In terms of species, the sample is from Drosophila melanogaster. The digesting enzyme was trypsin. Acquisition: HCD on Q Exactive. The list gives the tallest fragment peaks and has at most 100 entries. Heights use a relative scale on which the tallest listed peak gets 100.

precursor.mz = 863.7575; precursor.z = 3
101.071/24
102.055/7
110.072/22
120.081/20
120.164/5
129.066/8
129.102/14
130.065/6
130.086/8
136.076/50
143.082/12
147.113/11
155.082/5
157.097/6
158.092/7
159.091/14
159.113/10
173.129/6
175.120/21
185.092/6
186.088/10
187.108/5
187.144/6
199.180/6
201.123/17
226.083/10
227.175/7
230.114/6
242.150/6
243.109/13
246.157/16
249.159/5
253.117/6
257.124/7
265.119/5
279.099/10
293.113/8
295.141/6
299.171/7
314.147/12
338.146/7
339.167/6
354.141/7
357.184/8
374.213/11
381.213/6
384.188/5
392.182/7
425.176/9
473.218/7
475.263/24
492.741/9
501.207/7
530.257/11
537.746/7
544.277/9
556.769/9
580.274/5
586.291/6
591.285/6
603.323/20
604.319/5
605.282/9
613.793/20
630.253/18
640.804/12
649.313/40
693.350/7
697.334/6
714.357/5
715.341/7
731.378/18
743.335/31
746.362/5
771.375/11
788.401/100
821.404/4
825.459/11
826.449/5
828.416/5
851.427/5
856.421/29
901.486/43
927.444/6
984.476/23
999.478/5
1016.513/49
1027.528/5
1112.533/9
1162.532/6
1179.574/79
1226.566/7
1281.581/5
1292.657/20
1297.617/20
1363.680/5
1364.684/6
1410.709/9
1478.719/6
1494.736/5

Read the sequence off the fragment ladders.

The 3+ precursor ion, m/z 863.7575, has neutral mass 2588.251 Da.

We read the y series from the C-terminus, starting from water plus a proton (19.018):
y1 175.120: +156.102 = R
y2 246.157: +71.037 = A
y3 374.213: +128.056 = Q
y4 475.263: +101.050 = T
y5 603.323: +128.060 = Q
y6 731.378: +128.055 = Q
y7 788.401: +57.023 = G
y8 901.486: +113.085 = L/I
y9 1016.513: +115.027 = D
y10 1179.574: +163.061 = Y
y11 1292.657: +113.083 = L/I
y12 1363.680: +71.023 = A
Interval from the last y ion to the full peptide (MH+): 1225.58 = a stretch that the mass alone does not identify

b ladder as read from the N-terminus, with a proton (1.007) as the base:
b2 293.113: +292.106 = a gap that could be E + Y
b4 501.207: +208.094 = a gap that could be A + H
b5 630.253: +129.046 = E
b6 743.335: +113.082 = L/I
b7 856.421: +113.086 = L/I
b8 984.476: +128.055 = Q
b9 1112.533: +128.057 = Q
b10 1226.566: +114.033 = N
b11 1297.617: +71.051 = A
b12 1410.709: +113.092 = L/I

That gives [gap 292.106][gap 208.094]ELLQQNALYDLGQQTQAR; these steps do not settle the rest. L = Leu or Ile.

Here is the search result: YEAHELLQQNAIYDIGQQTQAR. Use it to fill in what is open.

292.106 = YE (calculated 292.106)
208.094 = AH (calculated 208.096)
Peptide mass: 2588.262 Da (calculated).

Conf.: firm, 99%
Marked peaks: 175.120 is y1; 246.157 is y2; 374.213 is y3; 475.263 is y4; 603.323 is y5; 731.378 is y6; 788.401 is y7; 901.486 is y8; 1016.513 is y9; 1179.574 is y10; 1292.657 is y11; 1363.680 is y12; 293.113 is b2; 501.207 is b4; 630.253 is b5; 743.335 is b6; 856.421 is b7; 984.476 is b8; 492.741 is b8++; 1112.533 is b9; 556.769 is b9++; 1226.566 is b10; 613.793 is b10++; 1297.617 is b11; 649.313 is b11++; 1410.709 is b12; 158.092 is y1-NH3; 357.184 is y3-NH3; 586.291 is y5-NH3; 714.357 is y6-NH3; 771.375 is y7-NH3; 999.478 is y9-NH3; 1162.532 is y10-NH3; 605.282 is b10-NH3++; 640.804 is b11-NH3++; 697.334 is b12-NH3++; 265.119 is a2; 715.341 is a6; 186.088 is int. NA; 199.180 is int. LL-CO; 227.175 is int. LL; 230.114 is int. QT; 242.150 is int. LQ; 243.109 is int. QN; 257.124 is int. QQ; 279.099 is int. YD; 299.171 is int. NAI; 314.147 is int. QNA; 338.146 is int. EAH; 392.182 is int. IYD; 101.071 is immonium Q; 102.055 is immonium E; 110.072 is immonium H; 136.076 is immonium Y; 1364.684 is y12 iso1